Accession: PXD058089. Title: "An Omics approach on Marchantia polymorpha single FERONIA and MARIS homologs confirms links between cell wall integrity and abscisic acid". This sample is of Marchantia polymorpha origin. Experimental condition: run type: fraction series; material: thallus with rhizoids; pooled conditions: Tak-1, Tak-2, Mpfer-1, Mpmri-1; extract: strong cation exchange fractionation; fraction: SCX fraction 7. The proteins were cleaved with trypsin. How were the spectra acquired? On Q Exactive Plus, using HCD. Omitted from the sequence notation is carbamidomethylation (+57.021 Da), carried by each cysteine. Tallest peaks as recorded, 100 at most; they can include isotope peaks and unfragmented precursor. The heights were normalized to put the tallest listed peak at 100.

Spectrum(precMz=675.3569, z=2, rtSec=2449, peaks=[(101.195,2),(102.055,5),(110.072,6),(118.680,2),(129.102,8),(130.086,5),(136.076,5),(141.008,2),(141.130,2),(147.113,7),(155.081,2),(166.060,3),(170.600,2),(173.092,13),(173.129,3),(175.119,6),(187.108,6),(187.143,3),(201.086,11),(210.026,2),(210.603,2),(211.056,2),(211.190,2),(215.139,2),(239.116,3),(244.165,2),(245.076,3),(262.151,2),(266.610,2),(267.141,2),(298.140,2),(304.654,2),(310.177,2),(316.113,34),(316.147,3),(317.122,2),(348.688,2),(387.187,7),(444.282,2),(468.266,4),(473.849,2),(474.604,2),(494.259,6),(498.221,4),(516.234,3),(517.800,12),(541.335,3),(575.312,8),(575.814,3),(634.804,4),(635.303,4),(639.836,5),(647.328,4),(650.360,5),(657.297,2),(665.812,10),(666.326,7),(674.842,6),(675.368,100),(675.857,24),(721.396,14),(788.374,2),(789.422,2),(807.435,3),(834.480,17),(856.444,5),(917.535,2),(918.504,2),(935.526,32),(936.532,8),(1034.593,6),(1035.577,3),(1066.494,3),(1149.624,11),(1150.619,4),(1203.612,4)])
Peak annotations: Imm-E (102.06); y1-H2O (129.10); y1-NH3 (130.09); Imm-Y (136.08); y1 (147.11); a2 (173.09); TI-CO internal (187.14); b2 (201.09); TI internal (215.14); ED internal (245.08); DVT-H2O internal (298.14); y2 (310.18); b3 (316.11); DVT internal (316.15); y8++ (468.27); y4 (494.26); b5-H2O (498.22); b5 (516.23); y9++ (517.80); y10++ (575.31); y10++ M+1 (575.81); y11++ (639.84); y5 (650.36); y6 (721.40); y7 (834.48); b8 (856.44); y8-NH3 (918.50); y8 (935.53); y8 M+1 (936.53); y9 (1034.59); y10 (1149.62); y10 M+1 (1150.62)
Suggested sequence: AEDVTIARPSYK
ID confidence: firm, 99%
Formula: C59H96N16O20
Mass error: +0.4 ppm
Taxon: Marchantia polymorpha
Precursor neutral mass: 1348.699 Da
Order not shown by the fragments: P9-S10